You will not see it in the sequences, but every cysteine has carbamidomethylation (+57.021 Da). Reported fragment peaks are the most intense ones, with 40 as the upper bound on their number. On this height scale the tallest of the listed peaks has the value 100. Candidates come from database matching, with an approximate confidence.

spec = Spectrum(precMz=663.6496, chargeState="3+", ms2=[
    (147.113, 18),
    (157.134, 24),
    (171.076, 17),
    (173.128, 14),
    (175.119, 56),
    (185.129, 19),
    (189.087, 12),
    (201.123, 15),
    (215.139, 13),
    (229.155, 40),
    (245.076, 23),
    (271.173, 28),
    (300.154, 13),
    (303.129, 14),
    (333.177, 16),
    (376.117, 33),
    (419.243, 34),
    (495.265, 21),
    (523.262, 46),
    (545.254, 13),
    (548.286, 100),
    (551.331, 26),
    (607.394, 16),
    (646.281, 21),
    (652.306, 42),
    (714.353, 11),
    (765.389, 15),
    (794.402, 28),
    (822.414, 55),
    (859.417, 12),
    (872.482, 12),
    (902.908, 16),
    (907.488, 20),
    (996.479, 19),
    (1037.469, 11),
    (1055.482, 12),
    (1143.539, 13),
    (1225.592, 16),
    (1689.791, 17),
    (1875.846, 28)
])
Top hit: IADFDGVQFHISNPDGEK
Probability: 99%
Molecular formula: C88H129N23O30
Theoretical neutral mass: 1987.9276 Da
Precursor mass error: -0.3 ppm
Backbone bonds with an ion: 10 of 17
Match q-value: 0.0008
Protein's organism: Nematostella vectensis
Neutral mass: 1987.927 Da
Matched peaks: y1 (147.113); a2 (157.134); b2 (185.129); b3 (300.154); y3 (333.177); y5 (545.254); y13++ (714.353); y8 (859.417); y16++ (902.908); y9 (996.479); y10 (1143.539); b11-H2O (1225.592); y15 (1689.791); y17 (1875.846)

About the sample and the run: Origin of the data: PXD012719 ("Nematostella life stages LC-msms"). The sample material stems from Nematostella vectensis. The proteins underwent trypsin digestion. Data acquired on Q Exactive. Fragment m/z values are singly charged equivalents where a charge could be assigned, and as recorded otherwise.